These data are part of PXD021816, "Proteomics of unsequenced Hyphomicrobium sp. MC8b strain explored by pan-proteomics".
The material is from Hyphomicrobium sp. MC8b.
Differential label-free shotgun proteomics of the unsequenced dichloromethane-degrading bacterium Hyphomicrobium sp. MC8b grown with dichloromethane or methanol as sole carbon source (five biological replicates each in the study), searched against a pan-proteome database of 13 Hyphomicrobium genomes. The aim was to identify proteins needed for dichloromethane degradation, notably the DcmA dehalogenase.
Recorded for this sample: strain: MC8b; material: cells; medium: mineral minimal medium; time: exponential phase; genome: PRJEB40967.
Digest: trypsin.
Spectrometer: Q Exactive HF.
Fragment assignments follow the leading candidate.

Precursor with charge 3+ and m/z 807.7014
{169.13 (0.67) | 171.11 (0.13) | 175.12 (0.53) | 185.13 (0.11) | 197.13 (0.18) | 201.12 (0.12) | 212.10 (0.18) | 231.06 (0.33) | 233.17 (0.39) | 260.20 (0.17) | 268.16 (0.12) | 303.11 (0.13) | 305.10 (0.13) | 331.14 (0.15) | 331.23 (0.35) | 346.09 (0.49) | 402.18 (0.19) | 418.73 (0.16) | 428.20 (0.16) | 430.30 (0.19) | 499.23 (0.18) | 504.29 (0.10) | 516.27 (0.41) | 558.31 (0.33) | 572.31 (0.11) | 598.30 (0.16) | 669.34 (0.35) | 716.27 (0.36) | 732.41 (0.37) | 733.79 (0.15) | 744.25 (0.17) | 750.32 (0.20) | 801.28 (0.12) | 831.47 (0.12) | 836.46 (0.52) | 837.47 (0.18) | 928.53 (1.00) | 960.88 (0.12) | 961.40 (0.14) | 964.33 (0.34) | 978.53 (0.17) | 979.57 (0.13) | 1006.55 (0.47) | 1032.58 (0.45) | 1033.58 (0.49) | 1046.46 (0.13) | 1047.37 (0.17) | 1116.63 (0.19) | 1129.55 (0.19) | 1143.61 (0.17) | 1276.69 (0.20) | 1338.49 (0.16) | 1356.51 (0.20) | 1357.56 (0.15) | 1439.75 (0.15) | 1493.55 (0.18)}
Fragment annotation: y2 = 260.20, y3 = 331.23, y4 = 430.30, y7 = 732.41, y8 = 831.47, y9 = 928.53, b2 = 231.06, b3 = 346.09, b6 = 744.25, b7 = 801.28, b8 = 964.33, b12 = 1356.51, b13 = 1493.55, b17^2 = 960.88, y14-H2O = 1439.75, b9-H2O = 1047.37, b12-H2O = 1338.49, int PVA = 268.16, int AC[+57.0215]A = 303.11, int VAC[+57.0215] = 331.14, int VAC[+57.0215]A = 402.18, int PVAC[+57.0215] = 428.20, int PVAC[+57.0215]A = 499.23, int PVAC[+57.0215]AV = 598.30
Putative peptide: DDDFNHGYTFSGHPVAC[+57.0215]AVALK 99%
Calculated monoisotopic mass: 2420.0855 Da | Mass error: -1.3 ppm | Matched intensity: 41% | Backbone bonds with an ion: 13 of 21 | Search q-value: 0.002 | Protein match: Putrescine aminotransferase (SAMN04488557_1909, A0A1I7NF51) | Location: 316-337 | Residues whose order the peaks leave open: F4-H6, T9-G12, A16-C17, L21-K22